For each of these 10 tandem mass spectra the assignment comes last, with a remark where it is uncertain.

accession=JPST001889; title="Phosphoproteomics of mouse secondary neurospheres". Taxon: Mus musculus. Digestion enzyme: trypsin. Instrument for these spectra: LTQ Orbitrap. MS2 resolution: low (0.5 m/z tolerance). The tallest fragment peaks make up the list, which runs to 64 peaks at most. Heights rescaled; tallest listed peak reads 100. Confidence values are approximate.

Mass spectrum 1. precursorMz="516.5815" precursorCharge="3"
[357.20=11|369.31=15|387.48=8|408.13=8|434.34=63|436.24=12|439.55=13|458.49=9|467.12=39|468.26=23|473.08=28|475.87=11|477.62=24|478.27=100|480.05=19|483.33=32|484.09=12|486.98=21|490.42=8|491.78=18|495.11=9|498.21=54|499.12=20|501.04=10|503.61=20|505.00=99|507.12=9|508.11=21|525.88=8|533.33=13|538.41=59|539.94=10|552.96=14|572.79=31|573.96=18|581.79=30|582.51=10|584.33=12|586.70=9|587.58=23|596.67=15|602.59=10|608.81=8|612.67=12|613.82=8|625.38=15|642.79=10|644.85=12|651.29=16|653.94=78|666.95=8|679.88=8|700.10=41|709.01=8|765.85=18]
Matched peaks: {"y3 +PKI": 357.20, "y9^2+": 581.79, "y10^2+ +S": 625.38, "y11^2+ +G": 653.94, "b12^2+": 709.01, "b11^2+ or y11-H2O^2+": 644.85}
Peptide call: QLGSEC(cam)LHVS(ph)PKI
Probability correct: 95%

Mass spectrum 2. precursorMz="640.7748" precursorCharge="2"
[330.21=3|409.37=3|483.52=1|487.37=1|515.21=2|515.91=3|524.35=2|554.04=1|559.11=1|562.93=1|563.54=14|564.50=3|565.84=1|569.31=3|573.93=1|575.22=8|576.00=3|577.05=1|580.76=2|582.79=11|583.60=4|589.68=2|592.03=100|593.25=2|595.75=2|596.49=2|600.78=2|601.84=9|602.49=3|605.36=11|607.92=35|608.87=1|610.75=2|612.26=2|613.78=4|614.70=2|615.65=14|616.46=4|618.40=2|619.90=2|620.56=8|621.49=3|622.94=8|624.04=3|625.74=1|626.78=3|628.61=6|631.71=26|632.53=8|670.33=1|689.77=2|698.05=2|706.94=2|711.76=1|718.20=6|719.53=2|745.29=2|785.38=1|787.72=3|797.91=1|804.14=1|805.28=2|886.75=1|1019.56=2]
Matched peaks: {"y3 +FSR": 409.37, "y5 +PG": 563.54, "y9^2+": 515.91, "b6": 718.20, "b6-H3PO4": 620.56, "precursor-H3PO4^2+": 592.03, "precursor-H2O^2+": 631.71, "y5 isotope": 564.50, "b6-H3PO4 isotope": 621.49}
Peptide call: YSGSRS(ph)PGFSR
Probability correct: 70%
Next best: YSGS(ph)RSPGFSR - 15%
Too few site-determining ions to place the modification firmly.

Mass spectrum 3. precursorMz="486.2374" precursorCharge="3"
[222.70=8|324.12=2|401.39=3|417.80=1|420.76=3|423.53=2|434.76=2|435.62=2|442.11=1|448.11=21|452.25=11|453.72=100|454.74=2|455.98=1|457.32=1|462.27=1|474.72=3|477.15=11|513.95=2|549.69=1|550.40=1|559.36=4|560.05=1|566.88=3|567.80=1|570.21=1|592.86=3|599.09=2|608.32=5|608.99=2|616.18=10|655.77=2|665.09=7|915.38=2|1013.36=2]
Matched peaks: {"y3^2+ +LRR": 222.70, "y9^2+": 608.32, "y10^2+ +L": 665.09, "b8": 1013.36, "y10-H3PO4^2+": 616.18, "b8-H3PO4": 915.38, "b10-H3PO4^2+": 592.86, "precursor-H3PO4^3+": 453.72}
Peptide call: KLSC(cam)S(ph)LEDLRR
Probability correct: 70%
Next best: KLS(ph)C(cam)SLEDLRR - 25%
Too few site-determining ions to place the modification firmly.

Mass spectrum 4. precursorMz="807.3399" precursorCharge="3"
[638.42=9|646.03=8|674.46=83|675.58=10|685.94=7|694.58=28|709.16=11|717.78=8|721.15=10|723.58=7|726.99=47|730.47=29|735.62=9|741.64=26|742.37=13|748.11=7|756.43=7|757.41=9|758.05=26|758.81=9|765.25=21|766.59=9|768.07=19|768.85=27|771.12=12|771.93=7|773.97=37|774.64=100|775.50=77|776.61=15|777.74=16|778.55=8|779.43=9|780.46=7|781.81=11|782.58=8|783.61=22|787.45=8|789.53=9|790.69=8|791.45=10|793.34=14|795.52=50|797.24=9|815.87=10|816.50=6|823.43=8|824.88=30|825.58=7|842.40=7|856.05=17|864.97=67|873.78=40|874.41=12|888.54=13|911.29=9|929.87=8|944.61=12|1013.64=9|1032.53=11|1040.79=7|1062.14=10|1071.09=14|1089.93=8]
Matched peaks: {"y6": 674.46, "y8 +LT": 888.54, "y10 +GS": 1032.53, "b8": 911.29, "b13^2+": 723.58, "b7-H3PO4": 742.37, "b12-H3PO4^2+": 646.03, "b12-H2O^2+": 685.94, "b16-H2O^2+": 864.97, "b15^2+ or b7-NH3": 823.43, "b16^2+ or b17-H3PO4^2+": 873.78, "y6 isotope": 675.58}
Peptide call: RNS(ph)EGSEASC(cam)TEGSLTPSLDSR
Probability correct: 30%
Next best: RNSEGS(ph)EASC(cam)TEGSLTPSLDSR - 30%; RNSEGSEAS(ph)C(cam)TEGSLTPSLDSR - 15%; RNSEGSEASC(cam)T(ph)EGSLTPSLDSR - 10%
Too few site-determining ions to place the modification firmly.

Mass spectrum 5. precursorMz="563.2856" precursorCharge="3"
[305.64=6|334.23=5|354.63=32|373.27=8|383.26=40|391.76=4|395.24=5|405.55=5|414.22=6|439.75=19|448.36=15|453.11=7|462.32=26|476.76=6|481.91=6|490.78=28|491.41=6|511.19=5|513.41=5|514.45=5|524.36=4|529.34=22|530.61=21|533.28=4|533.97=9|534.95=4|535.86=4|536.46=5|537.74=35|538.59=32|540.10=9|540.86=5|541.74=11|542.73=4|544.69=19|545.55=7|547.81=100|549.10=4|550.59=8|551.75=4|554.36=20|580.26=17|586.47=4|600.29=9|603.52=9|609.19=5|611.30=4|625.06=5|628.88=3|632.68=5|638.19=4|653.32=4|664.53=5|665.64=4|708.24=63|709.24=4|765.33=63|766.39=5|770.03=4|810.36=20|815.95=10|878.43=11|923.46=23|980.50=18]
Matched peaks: {"y4": 540.10, "y5 +A": 611.30, "y6 +P": 708.24, "y6^2+": 354.63, "y7 +G": 765.33, "y7^2+": 383.26, "y8 +L": 878.43, "y8^2+": 439.75, "y10^2+ +PL": 544.69, "y11^2+ +A": 580.26, "b5": 529.34, "b6 +A": 600.29, "b8 +PL": 810.36, "b9 +L": 923.46, "b9^2+": 462.32, "b10 +G": 980.50, "b10^2+": 490.78, "y6-H3PO4^2+": 305.64, "y7-H3PO4^2+": 334.23, "b5-H2O": 511.19, "y6 isotope": 709.24, "y7 isotope": 766.39}
Peptide call: DKEGVAPLLGPAS(ph)PTR
Probability correct: 90%
Next best: DKEGVAPLLGPASPT(ph)R - 10%
Too few site-determining ions to place the modification firmly.

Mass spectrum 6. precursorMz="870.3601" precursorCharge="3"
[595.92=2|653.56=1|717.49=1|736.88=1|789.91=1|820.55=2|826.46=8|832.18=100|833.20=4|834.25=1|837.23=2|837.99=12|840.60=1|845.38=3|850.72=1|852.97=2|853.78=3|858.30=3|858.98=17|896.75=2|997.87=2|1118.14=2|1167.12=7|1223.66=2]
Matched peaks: {"y7": 832.18, "y14^2+": 896.75, "precursor-H3PO4^3+": 837.99, "y7 isotope": 833.20}
Peptide call: QNGSNDSDRYS(ph)DNDEDSKIELK
Probability correct: 45%
Next best: QNGSNDS(ph)DRYSDNDEDSKIELK - 20%; QNGS(ph)NDSDRYSDNDEDSKIELK - 15%; QNGSNDSDRY(ph)SDNDEDSKIELK - 10%
Too few site-determining ions to place the modification firmly.

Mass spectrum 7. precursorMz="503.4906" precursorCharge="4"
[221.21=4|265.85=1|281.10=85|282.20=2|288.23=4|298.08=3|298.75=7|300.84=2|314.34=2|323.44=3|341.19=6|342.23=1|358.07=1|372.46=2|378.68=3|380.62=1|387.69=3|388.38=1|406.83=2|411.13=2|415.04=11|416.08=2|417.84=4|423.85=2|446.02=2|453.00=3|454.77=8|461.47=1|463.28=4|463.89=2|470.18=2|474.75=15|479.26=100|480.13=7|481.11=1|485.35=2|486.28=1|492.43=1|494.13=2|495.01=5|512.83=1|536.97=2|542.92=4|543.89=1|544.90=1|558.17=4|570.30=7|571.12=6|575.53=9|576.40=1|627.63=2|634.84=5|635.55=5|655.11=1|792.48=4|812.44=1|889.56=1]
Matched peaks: {"y2 +LR": 288.23, "y7^2+": 406.83, "y8^2+ +I": 463.28, "b15^3+": 575.53, "b6-H3PO4^2+": 323.44, "b7-H3PO4^2+": 387.69, "b9-H3PO4^2+": 495.01, "precursor-H3PO4^4+": 479.26}
Peptide call: RQGSFS(ph)EDVISHKGDLR
Probability correct: 60%
Next best: RQGS(ph)FSEDVISHKGDLR - 40%
Too few site-determining ions to place the modification firmly.

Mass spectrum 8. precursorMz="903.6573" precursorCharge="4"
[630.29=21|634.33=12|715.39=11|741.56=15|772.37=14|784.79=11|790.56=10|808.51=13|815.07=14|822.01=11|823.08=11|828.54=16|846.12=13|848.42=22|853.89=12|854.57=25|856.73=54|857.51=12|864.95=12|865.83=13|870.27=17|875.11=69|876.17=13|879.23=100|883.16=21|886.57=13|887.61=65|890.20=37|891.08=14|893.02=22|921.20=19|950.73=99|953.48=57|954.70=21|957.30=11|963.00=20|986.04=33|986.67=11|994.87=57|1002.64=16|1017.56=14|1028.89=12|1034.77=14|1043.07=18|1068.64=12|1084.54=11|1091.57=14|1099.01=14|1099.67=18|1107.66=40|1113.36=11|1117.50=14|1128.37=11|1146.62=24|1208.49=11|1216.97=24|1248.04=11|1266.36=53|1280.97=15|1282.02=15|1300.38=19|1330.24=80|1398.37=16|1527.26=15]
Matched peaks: {"y6": 630.29, "y9 +PLI": 953.48, "y14^2+": 741.56, "y16^2+ +SS": 828.54, "y17^2+ +E": 893.02, "y18^2+ +D": 950.73, "y19^2+ +A": 986.04, "y20^2+ +N": 1043.07, "y21^2+ +E": 1107.66, "y27^3+": 1002.64, "b11": 1398.37, "b22^2+": 1266.36, "b23^2+ +K": 1330.24, "b26^3+ +PLI": 994.87, "b12-H3PO4^2+": 715.39, "b13-H3PO4^2+": 772.37, "b22-H3PO4^2+": 1216.97, "b23-H3PO4^2+": 1280.97, "b14^2+ or y8": 856.73, "precursor-H3PO4^4+": 879.23}
Peptide call: ISENYS(ph)DKS(ph)DVENADESSSSILKPLISPAAER
Probability correct: 30%
Next best: IS(ph)ENYSDKS(ph)DVENADESSSSILKPLISPAAER - 25%; IS(ph)ENYS(ph)DKSDVENADESSSSILKPLISPAAER - 15%; ISENY(ph)SDKS(ph)DVENADESSSSILKPLISPAAER - 15%
Too few site-determining ions to place the modification firmly.

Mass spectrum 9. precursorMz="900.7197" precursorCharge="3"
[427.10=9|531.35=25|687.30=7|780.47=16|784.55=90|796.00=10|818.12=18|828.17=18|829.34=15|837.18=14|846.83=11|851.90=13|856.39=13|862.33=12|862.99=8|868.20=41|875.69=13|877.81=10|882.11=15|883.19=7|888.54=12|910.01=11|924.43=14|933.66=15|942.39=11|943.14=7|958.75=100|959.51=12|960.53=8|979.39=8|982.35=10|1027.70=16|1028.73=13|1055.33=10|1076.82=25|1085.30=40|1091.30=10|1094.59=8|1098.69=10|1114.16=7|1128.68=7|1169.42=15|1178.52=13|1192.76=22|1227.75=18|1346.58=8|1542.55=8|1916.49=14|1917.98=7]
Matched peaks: {"y4": 531.35, "y7 +PGV": 784.55, "y9 +NE": 1027.70, "y11 +SL": 1227.75, "y16^2+": 942.39, "y19^2+ +ELM": 1128.68, "b14^2+": 837.18, "b19^2+": 1085.30, "b20^2+ +W": 1178.52, "b4-H2O": 427.10, "b13-H2O": 1542.55, "b16-H3PO4^2+": 910.01, "b19-H2O^2+": 1076.82, "precursor-H3PO4^3+": 868.20, "y9 isotope": 1028.73}
Peptide call: DVTEELMS(ph)DEEDSLNEPGVWVAR
Probability correct: 75%
Next best: DVTEELMSDEEDS(ph)LNEPGVWVAR - 10%
Too few site-determining ions to place the modification firmly.

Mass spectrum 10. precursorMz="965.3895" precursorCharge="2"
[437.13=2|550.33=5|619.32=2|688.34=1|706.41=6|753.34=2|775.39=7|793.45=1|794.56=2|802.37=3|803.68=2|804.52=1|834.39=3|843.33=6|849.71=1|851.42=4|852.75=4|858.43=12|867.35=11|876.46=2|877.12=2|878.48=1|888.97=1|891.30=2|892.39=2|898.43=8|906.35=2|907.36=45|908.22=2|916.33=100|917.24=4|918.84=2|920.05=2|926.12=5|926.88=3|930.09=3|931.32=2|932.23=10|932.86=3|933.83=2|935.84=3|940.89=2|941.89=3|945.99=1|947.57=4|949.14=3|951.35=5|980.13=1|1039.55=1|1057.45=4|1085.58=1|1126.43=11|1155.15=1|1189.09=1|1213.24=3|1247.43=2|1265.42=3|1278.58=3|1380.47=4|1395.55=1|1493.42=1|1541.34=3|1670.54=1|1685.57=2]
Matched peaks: {"y6": 775.39, "y9 +PSS(ph)": 1126.43, "y11 +SS(ph)": 1380.47, "y14^2+ +HAL": 851.42, "b5": 550.33, "b14": 1670.54, "b15^2+ +I": 892.39, "y12-H3PO4": 1395.55, "y14-H3PO4^2+": 802.37, "b6-H2O": 619.32, "b7-H3PO4": 706.41, "b10-H3PO4": 1057.45, "b15-H3PO4^2+": 843.33, "precursor-H3PO4^2+": 916.33}
Peptide call: LDHALSS(ph)PSS(ph)PC(cam)EEIK
Probability correct: 50%
Next best: LDHALS(ph)SPSS(ph)PC(cam)EEIK - 35%; LDHALSS(ph)PS(ph)SPC(cam)EEIK - 5%
Too few site-determining ions to place the modification firmly.